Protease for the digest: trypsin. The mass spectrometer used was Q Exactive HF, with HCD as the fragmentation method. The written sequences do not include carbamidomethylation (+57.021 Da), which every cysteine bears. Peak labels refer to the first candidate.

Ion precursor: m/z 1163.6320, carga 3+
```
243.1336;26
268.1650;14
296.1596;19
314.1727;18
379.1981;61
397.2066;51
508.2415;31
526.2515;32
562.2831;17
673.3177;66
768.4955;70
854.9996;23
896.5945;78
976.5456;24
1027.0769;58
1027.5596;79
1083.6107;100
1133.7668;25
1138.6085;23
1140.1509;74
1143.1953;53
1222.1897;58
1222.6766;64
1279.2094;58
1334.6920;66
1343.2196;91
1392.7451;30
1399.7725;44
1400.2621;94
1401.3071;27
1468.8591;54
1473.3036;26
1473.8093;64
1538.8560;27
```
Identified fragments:
768.50  y8
896.59  y9 +K
855.00  y17^2
976.55  y19^2 +NE
1027.08  y20^2 +T
1083.61  y21^2 +L
1140.15  y22^2 +L
1343.22  y25^2 +ENY
1399.77  y26^2 +L
1473.30  y27^2 +F
243.13  b2 +EL
314.17  b3 +A
296.16  b3-18
397.21  b4-18
526.25  b5-18
673.32  b6-18
268.17  int(PLG)
1400.26  y26^2 13C
1473.81  y27^2 13C
Best match: ELATEFLENYLLTNEGLADVNKDKPLGAVALK
Estimated confidence: 90%
Other contenders: none close
Chemical formula: C157H254N38O51
Explained intensity: 59%
Cleavages seen: 12 of 31
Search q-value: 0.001
Neutral mass: 3487.874 Da